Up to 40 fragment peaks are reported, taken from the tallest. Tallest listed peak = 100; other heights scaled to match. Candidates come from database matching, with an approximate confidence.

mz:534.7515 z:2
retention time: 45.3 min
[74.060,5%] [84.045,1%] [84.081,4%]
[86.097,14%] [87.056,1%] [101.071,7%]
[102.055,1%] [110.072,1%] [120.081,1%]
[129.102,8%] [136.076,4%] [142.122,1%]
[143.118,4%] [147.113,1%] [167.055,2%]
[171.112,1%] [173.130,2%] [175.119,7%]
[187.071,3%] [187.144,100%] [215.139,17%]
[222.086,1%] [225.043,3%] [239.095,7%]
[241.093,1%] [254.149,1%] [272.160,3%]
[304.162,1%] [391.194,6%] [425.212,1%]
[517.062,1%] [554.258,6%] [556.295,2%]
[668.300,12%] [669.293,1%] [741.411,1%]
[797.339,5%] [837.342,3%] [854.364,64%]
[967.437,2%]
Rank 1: TLGENYSER
Match confidence: very strong
Modifications: none
Chemical formula: C44H69N13O18
Error: +0.1 ppm
Share of listed intensity explained: 84%
Bond coverage: 7 of 8
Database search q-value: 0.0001
Peak assignments:
- a1+, 74.060
- Imm-E-H2O, 84.045
- Imm-L/I, 86.097
- Imm-N, 87.056
- Imm-E, 102.055
- Imm-Y, 136.076
- internal LG-CO, 143.118
- internal LG, 171.112
- y1+, 175.119
- internal GE, 187.071
- a2+, 187.144
- b2+, 215.139
- b3-H2O+, 254.149
- b3+, 272.160
- y2+, 304.162
- y3+, 391.194
- y4+, 554.258
- y5+, 668.300
- y6+, 797.339
- y7-NH3+, 837.342
- y7+, 854.364

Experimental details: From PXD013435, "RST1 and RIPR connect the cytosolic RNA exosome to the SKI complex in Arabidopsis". Sample species: Arabidopsis thaliana. Flower buds lysed in Tris/NaCl/Triton buffer; anti-GFP (or anti-HA control) magnetic microbead IP on MACS columns; on-bead elution, trypsin digestion; nanoLC-MS/MS on EASY-nLC 1000 with Q Exactive Plus. Sample conditions: strain: Col-0; material: flower buds. The sample was digested using trypsin.